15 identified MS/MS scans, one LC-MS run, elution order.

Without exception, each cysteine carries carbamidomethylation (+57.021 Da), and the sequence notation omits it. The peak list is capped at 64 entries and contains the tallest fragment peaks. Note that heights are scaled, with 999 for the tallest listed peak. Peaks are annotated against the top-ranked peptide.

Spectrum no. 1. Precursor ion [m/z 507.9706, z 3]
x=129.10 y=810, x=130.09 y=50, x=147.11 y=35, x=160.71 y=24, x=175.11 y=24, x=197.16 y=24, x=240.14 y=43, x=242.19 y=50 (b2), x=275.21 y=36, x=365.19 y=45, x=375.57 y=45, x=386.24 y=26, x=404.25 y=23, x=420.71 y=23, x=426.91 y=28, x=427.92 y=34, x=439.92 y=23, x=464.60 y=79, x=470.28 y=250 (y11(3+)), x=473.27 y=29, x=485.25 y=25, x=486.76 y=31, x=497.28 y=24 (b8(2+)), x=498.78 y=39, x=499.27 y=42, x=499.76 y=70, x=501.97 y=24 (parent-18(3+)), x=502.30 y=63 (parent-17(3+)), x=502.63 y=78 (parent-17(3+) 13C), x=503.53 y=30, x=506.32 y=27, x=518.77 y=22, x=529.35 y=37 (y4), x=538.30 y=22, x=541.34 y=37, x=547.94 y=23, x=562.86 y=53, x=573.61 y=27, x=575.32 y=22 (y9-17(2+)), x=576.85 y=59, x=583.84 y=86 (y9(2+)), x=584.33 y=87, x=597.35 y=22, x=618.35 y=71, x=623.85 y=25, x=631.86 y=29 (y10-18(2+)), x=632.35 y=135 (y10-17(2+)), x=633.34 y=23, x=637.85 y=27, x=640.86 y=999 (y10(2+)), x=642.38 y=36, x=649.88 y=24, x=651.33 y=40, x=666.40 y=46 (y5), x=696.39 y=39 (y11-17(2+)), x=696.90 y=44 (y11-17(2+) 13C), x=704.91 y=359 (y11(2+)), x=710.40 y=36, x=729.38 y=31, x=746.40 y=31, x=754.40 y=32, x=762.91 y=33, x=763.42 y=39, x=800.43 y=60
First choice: LKNSRKEHQRIL [very likely, 90%]
Mods: none
Calculated monoisotopic mass: 1520.8899 Da
Matched intensity: 47%
Source protein: Eukaryotic translation initiation factor 3 subunit A (EIF3A, Q14152)
Protein positions: 558-569

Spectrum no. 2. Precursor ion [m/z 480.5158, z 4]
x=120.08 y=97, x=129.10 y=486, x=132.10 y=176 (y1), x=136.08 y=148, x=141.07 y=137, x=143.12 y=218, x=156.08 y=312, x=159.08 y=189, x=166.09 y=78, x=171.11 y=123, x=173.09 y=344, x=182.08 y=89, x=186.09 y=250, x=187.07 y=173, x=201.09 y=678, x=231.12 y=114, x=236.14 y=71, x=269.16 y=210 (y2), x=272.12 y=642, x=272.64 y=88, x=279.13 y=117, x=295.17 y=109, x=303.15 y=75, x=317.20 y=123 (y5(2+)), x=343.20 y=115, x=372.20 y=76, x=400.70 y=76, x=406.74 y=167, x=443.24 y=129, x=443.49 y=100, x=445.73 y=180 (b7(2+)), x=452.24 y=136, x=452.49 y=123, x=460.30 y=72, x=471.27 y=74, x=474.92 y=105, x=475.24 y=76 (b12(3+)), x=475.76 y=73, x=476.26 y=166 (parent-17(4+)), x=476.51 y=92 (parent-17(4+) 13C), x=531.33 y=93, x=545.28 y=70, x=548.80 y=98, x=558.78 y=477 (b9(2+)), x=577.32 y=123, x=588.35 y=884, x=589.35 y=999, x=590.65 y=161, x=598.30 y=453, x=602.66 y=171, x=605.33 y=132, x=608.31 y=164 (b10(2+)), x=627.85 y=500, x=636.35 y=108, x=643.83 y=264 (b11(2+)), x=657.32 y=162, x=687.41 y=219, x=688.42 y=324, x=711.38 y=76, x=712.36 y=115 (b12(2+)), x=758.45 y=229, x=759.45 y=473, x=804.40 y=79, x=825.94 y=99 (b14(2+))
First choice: DRRDHPLPEVAHVKHL [very likely, 90%]
Mods: none
Calculated monoisotopic mass: 1918.0286 Da
Matched intensity: 16%
Source protein: Cytochrome c oxidase subunit 4 isoform 1, mitochondrial (COX4I1, P13073)
Protein positions: 40-55

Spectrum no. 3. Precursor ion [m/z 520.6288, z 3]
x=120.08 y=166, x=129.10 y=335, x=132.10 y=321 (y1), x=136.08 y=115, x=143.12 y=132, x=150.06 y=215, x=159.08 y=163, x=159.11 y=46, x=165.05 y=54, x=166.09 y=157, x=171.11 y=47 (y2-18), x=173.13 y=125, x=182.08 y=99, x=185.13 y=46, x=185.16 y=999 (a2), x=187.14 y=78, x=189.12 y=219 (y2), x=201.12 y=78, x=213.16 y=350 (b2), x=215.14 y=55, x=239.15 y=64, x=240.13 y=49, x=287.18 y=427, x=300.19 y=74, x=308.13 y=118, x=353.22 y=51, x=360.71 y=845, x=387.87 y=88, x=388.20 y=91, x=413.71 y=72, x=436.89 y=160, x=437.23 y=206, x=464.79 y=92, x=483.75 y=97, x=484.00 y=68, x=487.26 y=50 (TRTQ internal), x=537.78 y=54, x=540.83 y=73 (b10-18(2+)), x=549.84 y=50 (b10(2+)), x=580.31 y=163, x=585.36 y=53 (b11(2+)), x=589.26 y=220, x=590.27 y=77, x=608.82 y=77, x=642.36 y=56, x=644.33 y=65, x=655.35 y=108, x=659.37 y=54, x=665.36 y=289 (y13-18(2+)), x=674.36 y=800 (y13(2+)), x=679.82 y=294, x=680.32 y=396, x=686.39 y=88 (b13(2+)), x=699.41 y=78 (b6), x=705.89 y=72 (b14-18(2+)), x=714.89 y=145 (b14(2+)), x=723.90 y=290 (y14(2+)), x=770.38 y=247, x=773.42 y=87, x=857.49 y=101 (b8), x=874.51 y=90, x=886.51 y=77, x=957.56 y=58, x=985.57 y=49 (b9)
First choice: LVTRTQGTKIASDGL [near certain, 99%]
Mods: none
Calculated monoisotopic mass: 1558.8679 Da
Matched intensity: 39%
Source protein: Small ribosomal subunit protein eS1 (RPS3A, P61247)
Protein positions: 48-62

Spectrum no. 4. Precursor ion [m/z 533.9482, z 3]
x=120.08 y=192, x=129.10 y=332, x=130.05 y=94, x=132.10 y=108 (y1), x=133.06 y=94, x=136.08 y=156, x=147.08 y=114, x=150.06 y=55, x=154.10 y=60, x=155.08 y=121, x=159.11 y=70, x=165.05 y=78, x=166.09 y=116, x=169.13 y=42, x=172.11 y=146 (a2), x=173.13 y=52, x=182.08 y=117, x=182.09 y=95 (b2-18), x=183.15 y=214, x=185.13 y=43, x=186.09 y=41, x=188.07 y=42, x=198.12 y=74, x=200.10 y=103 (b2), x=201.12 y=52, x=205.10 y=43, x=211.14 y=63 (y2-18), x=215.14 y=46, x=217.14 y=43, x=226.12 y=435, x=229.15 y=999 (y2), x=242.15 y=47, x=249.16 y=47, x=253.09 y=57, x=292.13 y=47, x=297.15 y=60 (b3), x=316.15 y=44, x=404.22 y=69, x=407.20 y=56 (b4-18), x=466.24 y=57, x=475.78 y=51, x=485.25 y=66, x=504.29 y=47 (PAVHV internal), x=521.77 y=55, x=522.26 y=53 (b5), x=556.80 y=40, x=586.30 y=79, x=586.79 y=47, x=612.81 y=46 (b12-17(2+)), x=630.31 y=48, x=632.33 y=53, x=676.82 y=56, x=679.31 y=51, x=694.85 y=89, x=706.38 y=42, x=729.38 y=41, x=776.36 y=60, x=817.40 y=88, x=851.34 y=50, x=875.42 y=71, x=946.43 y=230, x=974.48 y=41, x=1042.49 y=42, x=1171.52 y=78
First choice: QAPQPAVHVQGQEPL as its M+1 isotope [very likely, 85%]
Mods: none
Calculated monoisotopic mass: 1597.8213 Da
Matched intensity: 28%
Source protein: Polyadenylate-binding protein 4 (PABPC4, Q13310)
Protein positions: 540-554

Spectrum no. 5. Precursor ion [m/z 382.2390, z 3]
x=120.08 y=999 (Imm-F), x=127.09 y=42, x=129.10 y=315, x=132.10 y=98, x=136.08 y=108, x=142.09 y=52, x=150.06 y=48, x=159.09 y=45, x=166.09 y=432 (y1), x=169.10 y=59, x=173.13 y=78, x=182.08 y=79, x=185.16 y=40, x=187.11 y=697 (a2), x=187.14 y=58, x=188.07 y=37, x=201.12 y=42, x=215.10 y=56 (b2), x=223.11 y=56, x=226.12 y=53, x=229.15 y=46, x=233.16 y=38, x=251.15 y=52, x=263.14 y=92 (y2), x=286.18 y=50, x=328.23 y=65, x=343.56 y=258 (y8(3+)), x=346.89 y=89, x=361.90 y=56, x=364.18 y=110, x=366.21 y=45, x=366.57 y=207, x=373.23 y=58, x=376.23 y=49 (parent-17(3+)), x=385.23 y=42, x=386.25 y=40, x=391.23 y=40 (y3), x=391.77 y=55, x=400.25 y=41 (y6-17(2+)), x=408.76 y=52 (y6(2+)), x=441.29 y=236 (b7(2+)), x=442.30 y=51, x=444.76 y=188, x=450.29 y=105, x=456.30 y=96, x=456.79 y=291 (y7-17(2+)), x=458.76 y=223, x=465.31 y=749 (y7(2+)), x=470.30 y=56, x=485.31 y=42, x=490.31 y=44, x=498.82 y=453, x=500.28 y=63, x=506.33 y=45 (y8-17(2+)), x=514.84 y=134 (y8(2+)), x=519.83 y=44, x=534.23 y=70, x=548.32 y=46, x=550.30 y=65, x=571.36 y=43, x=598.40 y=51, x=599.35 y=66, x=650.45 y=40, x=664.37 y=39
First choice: DVIRIRKPF as its M+1 isotope [near certain, 99%]
Mods: none
Calculated monoisotopic mass: 1142.6924 Da
Matched intensity: 51%
Source protein: Large ribosomal subunit protein mL43 (MRPL43, Q8N983)
Protein positions: 111-119

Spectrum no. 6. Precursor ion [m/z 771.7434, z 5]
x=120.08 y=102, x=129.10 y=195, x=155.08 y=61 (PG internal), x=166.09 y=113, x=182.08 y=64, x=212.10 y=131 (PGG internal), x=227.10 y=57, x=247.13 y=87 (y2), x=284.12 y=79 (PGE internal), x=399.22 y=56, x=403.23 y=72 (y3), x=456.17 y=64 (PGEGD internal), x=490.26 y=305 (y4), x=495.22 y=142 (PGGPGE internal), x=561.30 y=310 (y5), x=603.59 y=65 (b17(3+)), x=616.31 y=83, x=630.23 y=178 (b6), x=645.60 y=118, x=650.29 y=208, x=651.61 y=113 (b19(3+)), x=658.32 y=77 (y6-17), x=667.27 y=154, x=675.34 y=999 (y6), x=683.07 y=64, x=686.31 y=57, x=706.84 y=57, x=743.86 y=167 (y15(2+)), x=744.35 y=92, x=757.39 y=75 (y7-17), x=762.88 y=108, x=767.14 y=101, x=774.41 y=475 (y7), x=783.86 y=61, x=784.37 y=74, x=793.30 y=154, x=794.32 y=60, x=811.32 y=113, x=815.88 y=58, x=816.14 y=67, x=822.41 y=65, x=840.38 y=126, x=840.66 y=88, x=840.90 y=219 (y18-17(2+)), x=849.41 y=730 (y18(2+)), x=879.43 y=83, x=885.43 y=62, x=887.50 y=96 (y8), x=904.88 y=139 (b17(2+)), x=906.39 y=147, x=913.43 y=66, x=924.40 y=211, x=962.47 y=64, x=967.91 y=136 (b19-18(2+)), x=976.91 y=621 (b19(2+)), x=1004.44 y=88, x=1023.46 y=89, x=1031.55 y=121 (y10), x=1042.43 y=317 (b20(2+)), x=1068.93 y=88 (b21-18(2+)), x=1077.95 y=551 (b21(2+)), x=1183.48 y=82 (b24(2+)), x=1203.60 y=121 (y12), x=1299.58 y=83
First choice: SSSCAHPDHTKEAAEAESGMAPGGPGEGDGSLVNASRDL as its M+3 isotope [very likely, 90%]
Mods: only the fixed ones
Calculated monoisotopic mass: 3850.6759 Da
Matched intensity: 66%
Source protein: Isoform 2 of ATP-dependent RNA helicase DHX30 (DHX30, Q7L2E3-2)
Protein positions: 36-74

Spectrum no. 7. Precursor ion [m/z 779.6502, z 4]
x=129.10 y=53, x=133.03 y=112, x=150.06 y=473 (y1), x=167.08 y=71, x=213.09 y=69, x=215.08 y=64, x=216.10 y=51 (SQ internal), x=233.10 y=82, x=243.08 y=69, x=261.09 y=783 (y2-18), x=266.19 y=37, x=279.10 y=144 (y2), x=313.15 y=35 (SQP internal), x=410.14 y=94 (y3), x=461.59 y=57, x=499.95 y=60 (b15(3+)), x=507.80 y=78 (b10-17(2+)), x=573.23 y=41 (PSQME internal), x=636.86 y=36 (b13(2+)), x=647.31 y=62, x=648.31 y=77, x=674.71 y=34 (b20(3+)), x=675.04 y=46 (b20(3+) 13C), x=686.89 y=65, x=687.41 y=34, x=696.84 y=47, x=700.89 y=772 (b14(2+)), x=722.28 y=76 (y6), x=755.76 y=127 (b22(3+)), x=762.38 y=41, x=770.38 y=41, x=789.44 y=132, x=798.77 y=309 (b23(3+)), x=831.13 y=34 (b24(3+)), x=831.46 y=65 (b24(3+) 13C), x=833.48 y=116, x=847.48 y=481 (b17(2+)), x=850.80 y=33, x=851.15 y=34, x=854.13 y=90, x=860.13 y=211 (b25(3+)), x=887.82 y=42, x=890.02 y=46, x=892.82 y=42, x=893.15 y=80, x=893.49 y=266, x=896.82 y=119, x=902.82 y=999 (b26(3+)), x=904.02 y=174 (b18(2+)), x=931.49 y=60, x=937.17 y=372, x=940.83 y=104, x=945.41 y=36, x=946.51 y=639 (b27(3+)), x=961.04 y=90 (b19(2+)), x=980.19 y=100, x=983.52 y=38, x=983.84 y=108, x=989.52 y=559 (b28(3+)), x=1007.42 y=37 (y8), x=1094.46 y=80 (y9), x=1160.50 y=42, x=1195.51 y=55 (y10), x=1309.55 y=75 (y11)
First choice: SVGAPRRIPPPGSQPPVLNTSREPSQMEM [near certain, 99%]
Mods: none
Calculated monoisotopic mass: 3114.5703 Da
Matched intensity: 70%
Source protein: Protein PRRC2B (PRRC2B, Q5JSZ5)
Protein positions: 2105-2133

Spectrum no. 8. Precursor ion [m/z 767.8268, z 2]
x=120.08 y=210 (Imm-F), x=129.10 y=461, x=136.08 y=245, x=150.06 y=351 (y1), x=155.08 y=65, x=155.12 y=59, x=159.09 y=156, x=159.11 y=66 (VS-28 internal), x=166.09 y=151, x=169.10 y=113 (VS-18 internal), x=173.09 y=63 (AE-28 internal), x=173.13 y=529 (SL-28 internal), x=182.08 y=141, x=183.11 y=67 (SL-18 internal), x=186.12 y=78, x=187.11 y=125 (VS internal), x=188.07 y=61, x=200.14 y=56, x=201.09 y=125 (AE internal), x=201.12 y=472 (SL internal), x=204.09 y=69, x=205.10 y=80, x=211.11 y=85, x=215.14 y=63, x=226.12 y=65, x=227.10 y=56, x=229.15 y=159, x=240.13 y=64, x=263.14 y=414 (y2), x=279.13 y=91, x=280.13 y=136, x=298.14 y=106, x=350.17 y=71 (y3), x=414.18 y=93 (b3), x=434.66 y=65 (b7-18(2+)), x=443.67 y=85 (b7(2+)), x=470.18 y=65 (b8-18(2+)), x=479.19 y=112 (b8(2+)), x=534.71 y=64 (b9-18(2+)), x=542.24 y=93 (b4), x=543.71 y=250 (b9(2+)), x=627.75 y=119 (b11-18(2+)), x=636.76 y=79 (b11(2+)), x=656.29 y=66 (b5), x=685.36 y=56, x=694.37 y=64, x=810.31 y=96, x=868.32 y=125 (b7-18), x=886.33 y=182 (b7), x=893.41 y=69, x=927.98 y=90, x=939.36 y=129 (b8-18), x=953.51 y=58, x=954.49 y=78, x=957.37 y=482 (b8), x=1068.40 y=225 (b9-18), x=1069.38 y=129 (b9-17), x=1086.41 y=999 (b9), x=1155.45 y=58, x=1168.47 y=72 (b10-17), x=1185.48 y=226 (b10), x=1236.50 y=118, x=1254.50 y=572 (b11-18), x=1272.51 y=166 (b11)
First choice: EFHQNDDAEVSLM [near certain, 99%]
Mods: none
Calculated monoisotopic mass: 1533.6406 Da
Matched intensity: 69%
Source protein: FACT complex subunit SSRP1 (SSRP1, Q08945)
Protein positions: 149-161

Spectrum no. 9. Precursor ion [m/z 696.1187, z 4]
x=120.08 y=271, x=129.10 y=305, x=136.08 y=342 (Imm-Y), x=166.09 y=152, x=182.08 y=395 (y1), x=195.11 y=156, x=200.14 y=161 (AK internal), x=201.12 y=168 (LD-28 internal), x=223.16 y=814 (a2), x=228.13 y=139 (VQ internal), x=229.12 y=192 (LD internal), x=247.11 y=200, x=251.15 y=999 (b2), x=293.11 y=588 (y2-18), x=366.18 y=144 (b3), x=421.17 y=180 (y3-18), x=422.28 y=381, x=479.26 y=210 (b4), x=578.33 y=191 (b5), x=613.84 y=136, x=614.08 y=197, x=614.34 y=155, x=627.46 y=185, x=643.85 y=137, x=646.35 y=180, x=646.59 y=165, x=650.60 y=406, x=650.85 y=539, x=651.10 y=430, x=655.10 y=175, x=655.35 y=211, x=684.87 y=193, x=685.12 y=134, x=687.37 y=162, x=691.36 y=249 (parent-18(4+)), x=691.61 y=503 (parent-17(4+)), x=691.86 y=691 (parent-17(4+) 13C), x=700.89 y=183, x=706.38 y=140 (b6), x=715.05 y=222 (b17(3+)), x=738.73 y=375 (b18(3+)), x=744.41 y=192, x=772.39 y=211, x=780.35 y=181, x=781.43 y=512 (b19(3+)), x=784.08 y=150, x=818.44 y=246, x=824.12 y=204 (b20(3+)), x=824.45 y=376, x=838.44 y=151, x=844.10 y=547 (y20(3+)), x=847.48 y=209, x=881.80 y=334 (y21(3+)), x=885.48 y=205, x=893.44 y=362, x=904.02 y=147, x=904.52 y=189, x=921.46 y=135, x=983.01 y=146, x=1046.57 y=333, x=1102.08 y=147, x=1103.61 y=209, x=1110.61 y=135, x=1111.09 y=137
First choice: HLDLVQLIQREQQQREQAKQEY as its M+1 isotope [near certain, 99%]
Mods: none
Calculated monoisotopic mass: 2779.4365 Da
Matched intensity: 48%
Source protein: Small ribosomal subunit protein mS27 (MRPS27, Q92552)
Protein positions: 383-404

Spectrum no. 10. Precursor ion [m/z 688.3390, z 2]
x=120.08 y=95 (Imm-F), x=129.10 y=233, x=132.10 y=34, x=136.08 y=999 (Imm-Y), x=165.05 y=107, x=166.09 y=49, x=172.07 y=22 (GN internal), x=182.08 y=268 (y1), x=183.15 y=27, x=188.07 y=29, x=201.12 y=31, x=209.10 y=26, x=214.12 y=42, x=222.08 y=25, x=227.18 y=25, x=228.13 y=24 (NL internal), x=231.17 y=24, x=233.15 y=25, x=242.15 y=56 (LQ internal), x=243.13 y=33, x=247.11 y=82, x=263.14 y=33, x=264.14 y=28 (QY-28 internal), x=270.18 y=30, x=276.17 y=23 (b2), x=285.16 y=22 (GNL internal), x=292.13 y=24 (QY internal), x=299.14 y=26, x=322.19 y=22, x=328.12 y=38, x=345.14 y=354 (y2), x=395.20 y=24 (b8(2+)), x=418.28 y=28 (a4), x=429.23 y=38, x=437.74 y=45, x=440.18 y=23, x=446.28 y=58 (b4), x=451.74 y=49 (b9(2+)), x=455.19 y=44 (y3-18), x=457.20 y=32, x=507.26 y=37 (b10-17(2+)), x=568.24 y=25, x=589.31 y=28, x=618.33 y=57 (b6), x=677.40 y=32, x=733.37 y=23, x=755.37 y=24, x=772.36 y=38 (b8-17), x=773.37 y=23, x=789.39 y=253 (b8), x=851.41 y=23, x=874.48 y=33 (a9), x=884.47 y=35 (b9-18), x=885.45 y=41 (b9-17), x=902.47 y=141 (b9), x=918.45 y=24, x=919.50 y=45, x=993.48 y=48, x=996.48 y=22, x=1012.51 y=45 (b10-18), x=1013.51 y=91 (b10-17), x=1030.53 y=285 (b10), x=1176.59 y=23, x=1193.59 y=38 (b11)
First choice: KFGIGDGNLQYY as its M+1 isotope [near certain, 99%]
Mods: none
Calculated monoisotopic mass: 1373.6616 Da
Matched intensity: 69%

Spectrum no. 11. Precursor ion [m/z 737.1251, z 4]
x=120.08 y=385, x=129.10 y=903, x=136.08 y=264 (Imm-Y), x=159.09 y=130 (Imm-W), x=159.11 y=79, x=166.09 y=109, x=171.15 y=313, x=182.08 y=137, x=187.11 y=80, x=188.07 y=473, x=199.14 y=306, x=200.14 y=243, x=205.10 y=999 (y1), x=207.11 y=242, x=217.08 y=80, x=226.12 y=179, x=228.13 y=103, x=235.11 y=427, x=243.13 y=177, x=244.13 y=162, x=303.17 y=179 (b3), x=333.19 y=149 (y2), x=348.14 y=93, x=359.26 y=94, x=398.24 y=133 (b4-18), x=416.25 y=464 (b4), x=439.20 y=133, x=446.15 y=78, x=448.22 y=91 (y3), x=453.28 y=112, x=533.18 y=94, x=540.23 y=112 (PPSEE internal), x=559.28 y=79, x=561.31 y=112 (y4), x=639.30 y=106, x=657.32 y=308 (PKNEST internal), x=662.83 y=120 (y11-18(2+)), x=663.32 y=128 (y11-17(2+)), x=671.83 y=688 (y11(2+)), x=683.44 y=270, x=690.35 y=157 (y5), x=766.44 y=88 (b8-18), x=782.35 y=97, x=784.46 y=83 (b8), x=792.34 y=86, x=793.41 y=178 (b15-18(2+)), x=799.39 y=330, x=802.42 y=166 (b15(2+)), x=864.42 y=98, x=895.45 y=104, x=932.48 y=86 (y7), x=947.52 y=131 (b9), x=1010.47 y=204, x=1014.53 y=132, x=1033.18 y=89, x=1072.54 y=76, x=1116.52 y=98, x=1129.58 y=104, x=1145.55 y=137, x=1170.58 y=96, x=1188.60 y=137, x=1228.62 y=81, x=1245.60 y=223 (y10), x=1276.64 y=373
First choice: SSKIPAVTYPKNESTPPSEELELDKW [very likely, 90%]
Mods: none
Calculated monoisotopic mass: 2944.4706 Da
Matched intensity: 39%
Source protein: tRNA methyltransferase 10 homolog C (TRMT10C, Q7L0Y3)
Protein positions: 41-66

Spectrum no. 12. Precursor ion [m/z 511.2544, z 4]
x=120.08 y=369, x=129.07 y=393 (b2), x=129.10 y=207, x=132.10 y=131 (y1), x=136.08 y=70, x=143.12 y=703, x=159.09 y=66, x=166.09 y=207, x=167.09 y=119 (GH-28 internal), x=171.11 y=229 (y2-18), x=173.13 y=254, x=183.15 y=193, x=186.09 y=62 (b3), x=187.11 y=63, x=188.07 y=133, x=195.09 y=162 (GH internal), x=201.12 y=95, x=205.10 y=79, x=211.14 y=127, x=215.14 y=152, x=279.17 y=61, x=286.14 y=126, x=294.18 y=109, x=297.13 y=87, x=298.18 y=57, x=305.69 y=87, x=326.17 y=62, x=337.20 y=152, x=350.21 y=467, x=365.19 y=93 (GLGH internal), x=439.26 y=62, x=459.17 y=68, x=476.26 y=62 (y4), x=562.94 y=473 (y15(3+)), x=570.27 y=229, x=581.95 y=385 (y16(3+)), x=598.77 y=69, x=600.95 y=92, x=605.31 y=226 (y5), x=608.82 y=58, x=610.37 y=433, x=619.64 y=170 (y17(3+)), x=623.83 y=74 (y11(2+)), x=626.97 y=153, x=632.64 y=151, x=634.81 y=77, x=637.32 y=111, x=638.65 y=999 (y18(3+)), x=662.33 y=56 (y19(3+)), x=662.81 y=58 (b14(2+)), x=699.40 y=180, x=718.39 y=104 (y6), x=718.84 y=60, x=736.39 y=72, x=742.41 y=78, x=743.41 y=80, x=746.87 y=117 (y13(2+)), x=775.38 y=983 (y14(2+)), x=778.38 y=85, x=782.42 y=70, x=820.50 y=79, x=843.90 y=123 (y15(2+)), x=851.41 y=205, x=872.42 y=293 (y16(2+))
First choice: GAGLGHGMDRVGSEIERMGL [near certain, 99%]
Mods: none
Calculated monoisotopic mass: 2040.9833 Da
Matched intensity: 46%
Source protein: Heterogeneous nuclear ribonucleoprotein M (HNRNPM, P52272)
Protein positions: 420-439

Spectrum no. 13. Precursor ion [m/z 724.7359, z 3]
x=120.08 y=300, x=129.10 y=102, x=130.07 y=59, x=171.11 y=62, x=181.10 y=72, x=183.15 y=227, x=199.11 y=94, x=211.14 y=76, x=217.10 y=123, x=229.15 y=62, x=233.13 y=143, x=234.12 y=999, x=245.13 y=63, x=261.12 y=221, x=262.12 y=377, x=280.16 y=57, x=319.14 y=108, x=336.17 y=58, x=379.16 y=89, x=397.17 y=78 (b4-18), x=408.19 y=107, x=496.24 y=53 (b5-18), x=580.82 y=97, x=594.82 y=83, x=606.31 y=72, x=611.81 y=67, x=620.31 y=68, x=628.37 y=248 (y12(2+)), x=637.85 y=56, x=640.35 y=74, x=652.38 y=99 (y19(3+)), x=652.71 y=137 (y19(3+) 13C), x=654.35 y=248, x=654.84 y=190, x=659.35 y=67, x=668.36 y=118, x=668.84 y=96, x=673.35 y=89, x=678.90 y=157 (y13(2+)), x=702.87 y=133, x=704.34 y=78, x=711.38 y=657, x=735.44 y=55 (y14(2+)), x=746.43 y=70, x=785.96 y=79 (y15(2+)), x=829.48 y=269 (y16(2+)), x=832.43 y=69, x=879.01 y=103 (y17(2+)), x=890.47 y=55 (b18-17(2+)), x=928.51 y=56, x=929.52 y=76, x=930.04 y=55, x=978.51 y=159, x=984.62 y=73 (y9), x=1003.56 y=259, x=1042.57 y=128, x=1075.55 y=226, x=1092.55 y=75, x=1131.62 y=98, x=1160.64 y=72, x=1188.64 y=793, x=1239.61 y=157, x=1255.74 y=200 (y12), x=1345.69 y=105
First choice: ESPTVSTLTPSSPGKLLTRSL as its M+1 isotope [very likely, 90%]
Mods: none
Calculated monoisotopic mass: 2170.1845 Da
Matched intensity: 17%
Source protein: Pyrroline-5-carboxylate reductase 2 (PYCR2, Q96C36)
Protein positions: 293-313

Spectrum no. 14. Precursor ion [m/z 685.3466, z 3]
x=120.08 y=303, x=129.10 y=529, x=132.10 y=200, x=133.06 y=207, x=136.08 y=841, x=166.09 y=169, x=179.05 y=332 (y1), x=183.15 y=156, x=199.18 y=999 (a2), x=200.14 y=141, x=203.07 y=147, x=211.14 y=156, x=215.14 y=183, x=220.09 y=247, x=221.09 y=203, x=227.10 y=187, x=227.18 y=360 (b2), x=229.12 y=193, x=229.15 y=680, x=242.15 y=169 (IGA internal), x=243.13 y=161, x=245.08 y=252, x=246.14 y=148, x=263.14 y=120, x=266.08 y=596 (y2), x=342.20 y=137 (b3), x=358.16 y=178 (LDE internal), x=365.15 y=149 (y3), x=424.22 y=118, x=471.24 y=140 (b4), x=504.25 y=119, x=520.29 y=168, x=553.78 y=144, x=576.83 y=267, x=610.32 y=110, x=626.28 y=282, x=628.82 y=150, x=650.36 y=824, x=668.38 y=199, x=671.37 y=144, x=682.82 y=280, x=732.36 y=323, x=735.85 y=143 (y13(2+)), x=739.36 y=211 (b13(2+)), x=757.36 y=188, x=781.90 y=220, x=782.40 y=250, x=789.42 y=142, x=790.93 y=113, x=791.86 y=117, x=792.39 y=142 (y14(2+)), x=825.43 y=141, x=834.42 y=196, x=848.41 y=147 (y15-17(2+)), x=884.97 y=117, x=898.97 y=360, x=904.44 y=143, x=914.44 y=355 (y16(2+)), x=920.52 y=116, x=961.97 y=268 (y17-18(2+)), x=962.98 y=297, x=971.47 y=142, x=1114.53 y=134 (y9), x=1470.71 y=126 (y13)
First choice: ILDEIGADIEDRHIVVSC [near certain, 99%]
Mods: only the fixed ones
Calculated monoisotopic mass: 2053.0150 Da
Matched intensity: 30%
Source protein: Pyrroline-5-carboxylate reductase 1, mitochondrial (PYCR1, P32322)
Protein positions: 78-95

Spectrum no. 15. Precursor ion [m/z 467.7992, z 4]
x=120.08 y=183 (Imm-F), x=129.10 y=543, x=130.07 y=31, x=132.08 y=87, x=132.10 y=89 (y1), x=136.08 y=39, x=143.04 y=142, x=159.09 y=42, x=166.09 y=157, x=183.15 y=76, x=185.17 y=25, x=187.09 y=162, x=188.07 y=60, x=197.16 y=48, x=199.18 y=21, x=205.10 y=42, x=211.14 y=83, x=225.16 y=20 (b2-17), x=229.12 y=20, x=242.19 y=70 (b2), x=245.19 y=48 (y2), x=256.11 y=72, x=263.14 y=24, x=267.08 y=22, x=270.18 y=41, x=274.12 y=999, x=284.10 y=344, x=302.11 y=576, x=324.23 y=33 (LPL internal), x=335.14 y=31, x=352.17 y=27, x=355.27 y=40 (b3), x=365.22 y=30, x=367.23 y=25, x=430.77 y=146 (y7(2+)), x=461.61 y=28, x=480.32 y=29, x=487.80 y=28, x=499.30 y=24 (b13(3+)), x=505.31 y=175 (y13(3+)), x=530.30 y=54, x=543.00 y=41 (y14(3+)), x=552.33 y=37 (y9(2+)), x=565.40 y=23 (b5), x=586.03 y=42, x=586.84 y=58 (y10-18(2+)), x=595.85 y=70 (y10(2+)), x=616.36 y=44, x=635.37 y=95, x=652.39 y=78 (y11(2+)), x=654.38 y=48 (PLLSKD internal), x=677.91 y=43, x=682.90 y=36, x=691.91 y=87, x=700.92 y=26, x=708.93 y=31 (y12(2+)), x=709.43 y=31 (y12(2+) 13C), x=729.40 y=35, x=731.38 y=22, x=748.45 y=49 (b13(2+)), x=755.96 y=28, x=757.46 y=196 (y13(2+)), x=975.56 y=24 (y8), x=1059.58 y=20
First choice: IKLPLLSKDSRFPKIL [near certain, 99%]
Mods: none
Calculated monoisotopic mass: 1867.1659 Da
Matched intensity: 26%
Source protein: Creatine kinase U-type, mitochondrial (CKMT1A, P12532)
Protein positions: 330-345

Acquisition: The specimen is from Homo sapiens. Sample conditions: strain: HEK 293T; extract: chymotrypsin digest. The digesting enzyme was chymotrypsin. The measurements used Q Exactive as the mass spectrometer and HCD for fragmentation.